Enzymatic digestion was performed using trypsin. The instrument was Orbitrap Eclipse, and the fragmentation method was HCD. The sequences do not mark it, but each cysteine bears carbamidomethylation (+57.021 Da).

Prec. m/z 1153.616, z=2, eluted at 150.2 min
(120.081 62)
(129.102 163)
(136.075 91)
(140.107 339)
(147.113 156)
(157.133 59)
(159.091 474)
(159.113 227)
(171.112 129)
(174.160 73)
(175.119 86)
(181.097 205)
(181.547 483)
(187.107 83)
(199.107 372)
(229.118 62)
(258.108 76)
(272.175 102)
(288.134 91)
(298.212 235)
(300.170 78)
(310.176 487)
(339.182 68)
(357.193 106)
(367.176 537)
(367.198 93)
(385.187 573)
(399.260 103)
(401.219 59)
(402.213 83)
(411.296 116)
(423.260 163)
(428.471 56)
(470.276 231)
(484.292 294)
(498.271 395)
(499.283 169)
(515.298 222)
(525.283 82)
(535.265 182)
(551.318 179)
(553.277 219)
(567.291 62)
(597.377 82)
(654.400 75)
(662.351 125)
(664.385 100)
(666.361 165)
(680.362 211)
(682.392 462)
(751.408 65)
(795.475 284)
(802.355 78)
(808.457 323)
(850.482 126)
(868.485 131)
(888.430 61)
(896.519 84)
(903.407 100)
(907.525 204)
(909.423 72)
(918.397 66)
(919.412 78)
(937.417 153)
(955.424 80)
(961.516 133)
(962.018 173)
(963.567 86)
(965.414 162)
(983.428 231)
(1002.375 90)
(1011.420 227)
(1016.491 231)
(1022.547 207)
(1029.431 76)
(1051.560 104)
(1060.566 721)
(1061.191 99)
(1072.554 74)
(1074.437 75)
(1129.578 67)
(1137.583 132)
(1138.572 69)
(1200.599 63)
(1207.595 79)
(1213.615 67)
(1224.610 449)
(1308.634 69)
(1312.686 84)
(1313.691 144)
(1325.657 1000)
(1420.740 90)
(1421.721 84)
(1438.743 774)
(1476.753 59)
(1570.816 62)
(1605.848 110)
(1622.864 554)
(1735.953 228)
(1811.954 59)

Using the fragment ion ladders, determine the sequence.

Precursor at m/z 1153.616 and 2+, hence neutral mass 2305.217 Da.

Take water plus a proton (19.018) as the start and read the y series from the C-terminus:
y1 147.113: +128.095 = K
y2 310.176: +163.063 = Y
y3 423.260: +113.084 = L/I
y4 551.318: +128.058 = Q
y5 680.362: +129.044 = E
y6 808.457: +128.095 = K
y7 907.525: +99.068 = V
y8 1022.547: +115.022 = D
y9 1137.583: +115.036 = D
y10 1224.610: +87.027 = S
y11 1325.657: +101.047 = T
y12 1438.743: +113.086 = L/I
y? 1622.864: +184.121 = a gap that could be A + L/I
y? 1735.953: +113.089 = L/I
What is left from the last y ion to MH+: 570.27 = an unassigned stretch

b ladder from the N-terminus, baseline proton = 1.007:
b2 187.107: +186.100 = a gap that could be S + V
b? 868.485: +681.378 = an unassigned stretch

From b 187.107, y 1735.953 and the neutral mass: 384.17 = an unassigned stretch

Combined: [186.100][384.17]L[184.121]LTSDDVKEQLYK. These steps give only the mass of each gap. L is written for L/I.

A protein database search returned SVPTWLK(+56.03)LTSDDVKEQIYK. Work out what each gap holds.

SV weighs 186.100, for the gap of 186.100.
PTW weighs 384.180, for the gap of 384.17.
K(+56.03) weighs 184.121, for the gap of 184.121.
Its calculated mass is 2305.221 Da, and the precursor gives 2305.217.

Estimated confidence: 0.90
Fragment matches: 129.102: y1-H2O, 136.075: immonium Y, 147.113: y1, 159.091: immonium W, 159.113: a2, 171.112: internal-PT-CO, 181.097: internal-PT-H2O, 187.107: b2, 199.107: internal-PT, 258.108: internal-EQ, 272.175: internal-WL-CO, 288.134: internal-TW, 298.212: internal-LK(+56.03), 300.170: internal-WL, 310.176: y2, 367.176: internal-PTW-H2O, 367.198: b4-H2O, 385.187: internal-PTW, 399.260: internal-K(+56.03)LT, 401.219: internal-TWL, 411.296: internal-LK(+56.03)L, 423.260: y3, 484.292: internal-WLK(+56.03), 498.271: internal-PTWL, 551.318: y4, 553.277: b5-H2O, 597.377: internal-WLK(+56.03)L, 662.351: y5-H2O, 666.361: b6-H2O, 680.362: y5, 682.392: internal-PTWLK(+56.03), 795.475: internal-PTWLK(+56.03)L, 808.457: y6, 850.482: b7-H2O, 868.485: b7, 907.525: y7, 961.516: y15^2, 962.018: y15^2 M+1, 963.567: b8-H2O, 1022.547: y8, 1051.560: y17-H2O^2, 1060.566: y17^2, 1137.583: y9, 1224.610: y10, 1308.634: y11-NH3, 1325.657: y11, 1420.740: y12-H2O, 1421.721: y12-NH3, 1438.743: y12, 1605.848: y13-NH3, 1622.864: y13, 1735.953: y14